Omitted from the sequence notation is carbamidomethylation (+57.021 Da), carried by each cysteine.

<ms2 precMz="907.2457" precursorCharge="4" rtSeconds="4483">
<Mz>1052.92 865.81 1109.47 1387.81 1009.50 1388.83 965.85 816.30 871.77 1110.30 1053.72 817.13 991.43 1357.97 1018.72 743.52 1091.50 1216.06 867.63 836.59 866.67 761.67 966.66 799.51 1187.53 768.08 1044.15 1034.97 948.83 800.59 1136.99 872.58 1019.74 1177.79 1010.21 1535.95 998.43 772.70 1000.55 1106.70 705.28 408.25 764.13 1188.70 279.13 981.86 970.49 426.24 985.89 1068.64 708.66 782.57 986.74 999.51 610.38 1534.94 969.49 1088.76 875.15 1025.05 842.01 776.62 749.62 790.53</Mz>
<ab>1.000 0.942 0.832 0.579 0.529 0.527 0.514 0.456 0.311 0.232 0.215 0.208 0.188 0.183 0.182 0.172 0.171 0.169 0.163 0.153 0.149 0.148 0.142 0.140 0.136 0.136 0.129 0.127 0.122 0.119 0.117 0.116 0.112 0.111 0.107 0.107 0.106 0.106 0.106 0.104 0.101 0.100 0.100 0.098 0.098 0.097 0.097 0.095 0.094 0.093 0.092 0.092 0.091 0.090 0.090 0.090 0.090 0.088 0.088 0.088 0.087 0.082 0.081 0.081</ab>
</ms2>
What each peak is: 705.28: b14^2, 708.66: y13^2, 761.67: b15^2, 782.57: b7-NH3, 799.51: b7, 871.77: y8, 872.58: y8 isotope, 948.83: b19^2, 965.85: y18^2, 969.49: b9, 998.43: b20^2, 1009.50: y19^2, 1018.72: y9, 1019.74: y9 isotope, 1052.92: y20^2, 1109.47: y21^2, 1177.79: b11-H2O, 1357.97: y27^2
Best hit: IKQDSNLIGPEGGVLSSTVVSQ(+0.98)VQAVFPEGALTKR
Match probability: 40%
Alternative assignments: IKQDSNLIGPEGGVLSSTVVSQVQ(+0.98)AVFPEGALTKR [35%]; IKQDSNLIGPEGGVLSSTVVSQVQAVFPEGALTKR via the M+1 peak [15%]
Precursor neutral mass: 3624.954 Da

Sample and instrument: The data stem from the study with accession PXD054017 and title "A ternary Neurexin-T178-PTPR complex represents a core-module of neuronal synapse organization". Organisms in this study: Mus musculus and Rattus norvegicus. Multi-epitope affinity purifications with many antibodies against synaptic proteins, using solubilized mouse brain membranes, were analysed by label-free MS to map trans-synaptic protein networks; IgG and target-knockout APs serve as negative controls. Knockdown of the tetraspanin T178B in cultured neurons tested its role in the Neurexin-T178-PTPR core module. Experimental condition: material: brain membrane fraction; treatment: affinity purification with anti-GBRG2; method: Orbitrap Elite, CID top10. The digestion used trypsin. MS2 resolution: low (0.5 m/z tolerance).